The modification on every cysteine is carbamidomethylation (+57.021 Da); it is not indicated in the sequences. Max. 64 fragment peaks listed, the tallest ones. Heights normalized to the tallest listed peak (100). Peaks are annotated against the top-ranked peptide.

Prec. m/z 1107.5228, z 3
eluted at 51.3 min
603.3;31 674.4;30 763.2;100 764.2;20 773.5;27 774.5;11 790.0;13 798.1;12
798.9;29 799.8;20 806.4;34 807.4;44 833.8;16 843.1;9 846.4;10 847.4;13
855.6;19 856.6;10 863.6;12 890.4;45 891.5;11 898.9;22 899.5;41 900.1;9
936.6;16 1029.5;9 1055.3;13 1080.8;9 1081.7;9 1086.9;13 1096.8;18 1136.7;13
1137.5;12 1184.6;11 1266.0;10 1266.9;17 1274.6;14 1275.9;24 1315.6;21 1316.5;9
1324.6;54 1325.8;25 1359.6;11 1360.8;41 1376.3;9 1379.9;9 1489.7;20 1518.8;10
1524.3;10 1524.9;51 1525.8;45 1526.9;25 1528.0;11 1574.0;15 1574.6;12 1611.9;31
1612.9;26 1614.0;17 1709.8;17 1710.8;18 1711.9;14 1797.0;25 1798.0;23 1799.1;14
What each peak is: y(6) 603.3 | y(7) +A 674.4 | y(8) +V 773.5 | y(9) +Y 936.6 | y(16) 1611.9 | y(16)^2+ 806.4 | b(11) 1136.7 | b(15)^2+ 798.9 | b(16) +L 1709.8 | b(16)^2+ 855.6 | b(17) +S 1797.0 | b(24)^2+ 1274.6 | b(25)^2+ +V 1324.6 | b(26)^2+ +A 1359.6 | b(30)^2+ 1524.3 | b(31)^2+ +V 1574.0 | b(13)-H2O 1360.8 | y(15)^2+ or b(14)^2+ 763.2 | y(8) isotope 774.5 | y(16) isotope 1612.9 | b(16) isotope 1710.8 | b(17) isotope 1798.0
Top hit: AITSAQGEHQINQM(+15.99)ALSPSGSM(+15.99)LYVASGNAVR (confidence 0.85)
Modified residues: oxidation on M14 and oxidation on M22
Precursor mass error: -13.8 ppm
Backbone bonds with an ion: 10 of 31
Protein: Kinesin-like protein KIF21B (Kif21b, Q9QXL1)
Location: 1407-1438
Species: Mus musculus
Precursor neutral mass: 3319.547 Da

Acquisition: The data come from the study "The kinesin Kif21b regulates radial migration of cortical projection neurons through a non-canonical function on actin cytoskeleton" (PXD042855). The origin of the sample is Mus musculus. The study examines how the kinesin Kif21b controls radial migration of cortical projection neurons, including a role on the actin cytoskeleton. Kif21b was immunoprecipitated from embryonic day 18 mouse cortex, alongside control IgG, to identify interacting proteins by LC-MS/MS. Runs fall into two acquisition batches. Conditions of this sample: material: brain cortex; time: embryonic day 18. The enzyme used for digestion was trypsin. Tandem mass spectra were obtained on Orbitrap Exploris 480 by means of CID fragmentation. Fragment m/z values are accurate only to about 0.5.